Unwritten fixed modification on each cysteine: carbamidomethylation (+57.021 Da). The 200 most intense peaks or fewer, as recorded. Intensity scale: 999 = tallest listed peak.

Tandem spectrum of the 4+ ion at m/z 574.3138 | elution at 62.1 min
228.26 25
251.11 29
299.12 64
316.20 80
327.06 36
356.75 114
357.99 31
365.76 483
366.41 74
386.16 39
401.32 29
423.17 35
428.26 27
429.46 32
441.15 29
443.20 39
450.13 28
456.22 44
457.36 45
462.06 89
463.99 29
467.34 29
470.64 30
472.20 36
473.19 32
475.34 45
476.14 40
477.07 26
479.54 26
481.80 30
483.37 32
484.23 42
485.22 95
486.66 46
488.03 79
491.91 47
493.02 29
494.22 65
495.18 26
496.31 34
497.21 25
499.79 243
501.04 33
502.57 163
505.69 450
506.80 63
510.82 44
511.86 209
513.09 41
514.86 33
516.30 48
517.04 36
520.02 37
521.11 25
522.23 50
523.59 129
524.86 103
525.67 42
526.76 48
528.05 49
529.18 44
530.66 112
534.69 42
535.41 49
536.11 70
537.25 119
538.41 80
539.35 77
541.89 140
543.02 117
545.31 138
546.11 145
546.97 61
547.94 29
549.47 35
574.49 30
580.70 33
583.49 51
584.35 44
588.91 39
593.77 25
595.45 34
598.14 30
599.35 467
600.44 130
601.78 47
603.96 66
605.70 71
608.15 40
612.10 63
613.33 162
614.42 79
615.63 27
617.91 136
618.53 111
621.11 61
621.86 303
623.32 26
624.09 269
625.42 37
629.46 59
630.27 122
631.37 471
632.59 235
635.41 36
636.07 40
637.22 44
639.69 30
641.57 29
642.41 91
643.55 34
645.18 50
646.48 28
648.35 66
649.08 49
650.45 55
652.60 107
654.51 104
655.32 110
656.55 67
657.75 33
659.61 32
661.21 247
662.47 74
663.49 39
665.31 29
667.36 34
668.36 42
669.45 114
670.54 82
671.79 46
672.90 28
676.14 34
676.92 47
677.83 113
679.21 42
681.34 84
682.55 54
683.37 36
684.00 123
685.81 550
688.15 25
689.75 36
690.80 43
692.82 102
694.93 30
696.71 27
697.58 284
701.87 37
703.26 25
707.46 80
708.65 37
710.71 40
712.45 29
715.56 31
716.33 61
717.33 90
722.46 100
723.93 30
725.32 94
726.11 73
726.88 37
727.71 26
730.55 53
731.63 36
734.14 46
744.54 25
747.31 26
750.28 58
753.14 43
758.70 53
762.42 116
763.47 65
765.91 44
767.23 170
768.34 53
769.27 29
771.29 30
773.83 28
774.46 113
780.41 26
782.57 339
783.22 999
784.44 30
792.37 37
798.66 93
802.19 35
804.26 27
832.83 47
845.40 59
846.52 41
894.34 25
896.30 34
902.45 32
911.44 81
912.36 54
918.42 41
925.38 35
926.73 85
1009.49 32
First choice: DAQKLLELHGESQDVGTKVVK
P(correct): 99%
Protein's organism: Schizosaccharomyces pombe; Precursor neutral mass: 2293.226 Da; Stretches of unproven order: D1-K4, G10-E11, S12-Q13, G16-K21
Annotation: {"783.22": "b14++", "365.76": "y7++", "631.37": "y6+", "624.09": "y12++", "499.79": "y14+++", "613.33": "y6-H2O+", "617.91": "b11++", "669.45": "b6+", "530.66": "y10++", "524.86": "b9++", "692.82": "y13++", "725.32": "b13++", "462.06": "y13+++", "926.73": "y17++", "911.44": "b8+ or b17++", "443.20": "b4+"}

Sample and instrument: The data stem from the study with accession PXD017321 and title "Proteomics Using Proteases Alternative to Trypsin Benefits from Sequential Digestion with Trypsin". The sample material stems from Schizosaccharomyces pombe OY26. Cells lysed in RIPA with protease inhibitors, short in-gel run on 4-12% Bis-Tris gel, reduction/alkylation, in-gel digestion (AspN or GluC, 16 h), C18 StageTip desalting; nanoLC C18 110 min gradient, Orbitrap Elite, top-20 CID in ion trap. The sample: strain: oy26; material: whole cell lysate; extract: in-gel digest with AspN. Proteolysis: Asp-N. Fragmentation was carried out by CID, with LTQ Orbitrap Elite as the instrument. Fragment tolerance: 0.5 m/z.